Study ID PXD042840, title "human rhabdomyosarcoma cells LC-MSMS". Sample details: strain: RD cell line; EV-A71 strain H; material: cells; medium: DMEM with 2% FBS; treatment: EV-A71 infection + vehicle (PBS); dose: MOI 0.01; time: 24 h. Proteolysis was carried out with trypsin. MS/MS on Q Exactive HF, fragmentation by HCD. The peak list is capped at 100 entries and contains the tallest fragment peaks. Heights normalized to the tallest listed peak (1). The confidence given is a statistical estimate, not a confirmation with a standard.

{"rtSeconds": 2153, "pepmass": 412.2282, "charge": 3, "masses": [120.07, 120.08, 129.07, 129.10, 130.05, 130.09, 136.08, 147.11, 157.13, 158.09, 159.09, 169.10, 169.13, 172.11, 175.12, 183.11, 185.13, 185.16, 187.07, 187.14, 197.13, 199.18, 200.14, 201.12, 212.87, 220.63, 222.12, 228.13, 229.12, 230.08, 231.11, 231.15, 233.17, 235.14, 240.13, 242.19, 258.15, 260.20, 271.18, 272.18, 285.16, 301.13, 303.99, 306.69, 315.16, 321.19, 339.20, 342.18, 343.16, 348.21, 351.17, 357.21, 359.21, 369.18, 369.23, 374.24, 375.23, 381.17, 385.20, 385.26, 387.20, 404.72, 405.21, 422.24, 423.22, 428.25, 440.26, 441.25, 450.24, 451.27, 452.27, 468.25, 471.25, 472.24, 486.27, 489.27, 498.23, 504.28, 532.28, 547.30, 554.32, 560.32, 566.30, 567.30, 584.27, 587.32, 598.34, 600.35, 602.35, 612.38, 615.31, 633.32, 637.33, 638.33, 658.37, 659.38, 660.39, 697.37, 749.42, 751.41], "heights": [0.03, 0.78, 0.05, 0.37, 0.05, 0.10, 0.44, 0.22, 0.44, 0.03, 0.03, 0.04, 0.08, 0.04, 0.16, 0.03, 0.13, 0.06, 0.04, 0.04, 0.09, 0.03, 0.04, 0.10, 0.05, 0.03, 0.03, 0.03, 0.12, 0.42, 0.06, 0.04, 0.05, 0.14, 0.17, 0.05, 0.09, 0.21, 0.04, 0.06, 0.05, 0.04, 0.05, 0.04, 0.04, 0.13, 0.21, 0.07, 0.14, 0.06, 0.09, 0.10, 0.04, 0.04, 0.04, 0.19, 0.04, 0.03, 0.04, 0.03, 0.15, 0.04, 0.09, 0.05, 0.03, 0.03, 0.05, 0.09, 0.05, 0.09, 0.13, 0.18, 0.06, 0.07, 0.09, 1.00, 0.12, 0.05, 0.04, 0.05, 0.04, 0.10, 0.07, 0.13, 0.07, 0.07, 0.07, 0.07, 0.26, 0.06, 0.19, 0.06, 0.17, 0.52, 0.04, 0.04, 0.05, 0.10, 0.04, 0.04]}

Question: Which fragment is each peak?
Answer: y1 +K at 147.11 | y2 +I at 260.20 | y3 +D at 375.23 | y4 +N at 489.27 | y5 +L at 602.35 | y6 +F at 749.42 | b3 +KDI at 357.21 | b5 +EF at 633.32 | y1-H2O at 129.10 | y1-NH3 at 130.09 | y2-H2O at 242.19 | y4-H2O at 471.25 | y4-NH3 at 472.24 | b3-H2O at 339.20 | b4-H2O at 468.25 | b5-H2O at 615.31 | internal LND at 343.16 | imm F at 120.08

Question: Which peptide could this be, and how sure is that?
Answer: KDIEFLNDIK
Conf.: very high

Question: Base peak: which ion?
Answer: The ion at m/z 489.27 is y4, corresponding to the last 4 residues (NDIK), charge 1+.

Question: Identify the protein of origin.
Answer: tRNA pseudouridine synthase Pus10 (PUS10, Q3MIT2), residues 427 to 436.

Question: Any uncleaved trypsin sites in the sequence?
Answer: Uncut after K1; total 1.

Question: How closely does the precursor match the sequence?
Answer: Expected m/z 412.2274; deviation +1.8 ppm.